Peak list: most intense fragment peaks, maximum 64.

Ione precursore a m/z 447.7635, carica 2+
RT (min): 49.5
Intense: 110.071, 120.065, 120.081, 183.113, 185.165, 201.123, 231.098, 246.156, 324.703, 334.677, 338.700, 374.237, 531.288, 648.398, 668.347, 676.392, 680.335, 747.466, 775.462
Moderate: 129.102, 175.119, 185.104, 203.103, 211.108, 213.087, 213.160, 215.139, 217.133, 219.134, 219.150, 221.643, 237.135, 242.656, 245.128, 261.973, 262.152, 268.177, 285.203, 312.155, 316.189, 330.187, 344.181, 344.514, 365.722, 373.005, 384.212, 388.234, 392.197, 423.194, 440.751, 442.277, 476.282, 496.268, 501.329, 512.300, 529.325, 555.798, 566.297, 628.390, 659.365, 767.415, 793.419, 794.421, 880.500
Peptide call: KRPFFVT (strong, 90%)
Mods: none
Mass error: +0.1 ppm
Matched intensity: 33%
Backbone bonds with an ion: 4 of 6
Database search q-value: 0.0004
Peptide ends: one end was not made by the enzyme
Order not fixed by the main ion series: K1-R2, P3-F4
Annotation: 120.065 y1 | 120.081 immonium F | 201.123 y2-H2O | 219.134 y2 | 268.177 b2-NH3 | 285.203 b2 | 330.187 b5-NH3(2+) | 338.700 b5(2+) | 388.234 b6(2+) | 392.197 int. PFF | 501.329 a4 | 512.300 b4-NH3 | 529.325 b4 | 648.398 a5 | 659.365 b5-NH3 | 676.392 b5 | 747.466 a6 | 775.462 b6

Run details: The proteins were cleaved with trypsin. Instrument = Orbitrap Exploris 480; fragmentation = HCD.